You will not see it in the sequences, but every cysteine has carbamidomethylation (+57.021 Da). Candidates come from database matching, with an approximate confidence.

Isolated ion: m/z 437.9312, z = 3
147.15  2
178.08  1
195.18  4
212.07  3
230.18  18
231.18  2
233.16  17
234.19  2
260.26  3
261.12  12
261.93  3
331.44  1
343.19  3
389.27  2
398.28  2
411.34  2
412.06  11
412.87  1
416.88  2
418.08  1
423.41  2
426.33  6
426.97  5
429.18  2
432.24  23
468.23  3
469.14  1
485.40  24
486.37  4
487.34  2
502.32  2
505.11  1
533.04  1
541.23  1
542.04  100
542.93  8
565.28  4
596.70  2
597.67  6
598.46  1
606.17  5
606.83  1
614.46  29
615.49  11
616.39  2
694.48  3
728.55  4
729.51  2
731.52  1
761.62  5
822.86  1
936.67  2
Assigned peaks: 212.07 = b2-18 | 230.18 = b2 | 260.26 = y2 | 343.19 = b3 | 412.06 = y7^2 | 432.24 = p-18^3 | 468.23 = y4 | 485.40 = y8^2 | 542.04 = y9^2 | 606.17 = y10^2 | 694.48 = y6
Peptide matches:
1. TQIFQLIHAIK | almost certain
Modifications: none
Error: +0.5 ppm
Explained intensity: 55%
Cleavages seen: 7 of 10
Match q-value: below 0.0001
Measured neutral mass: 1310.772 Da
Order not shown by the fragments: H8-A9, I10-K11

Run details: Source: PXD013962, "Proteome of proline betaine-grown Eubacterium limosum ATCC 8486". Taxon: Eubacterium limosum. Recorded for this sample: strain: ATCC 8486; material: cells; medium: defined medium with 50 mM proline betaine; treatment: growth substrate proline betaine. Proteins were proteolysed with trypsin. Spectra from Orbitrap Fusion. Low-resolution MS/MS; allow 0.5 m/z on fragment masses.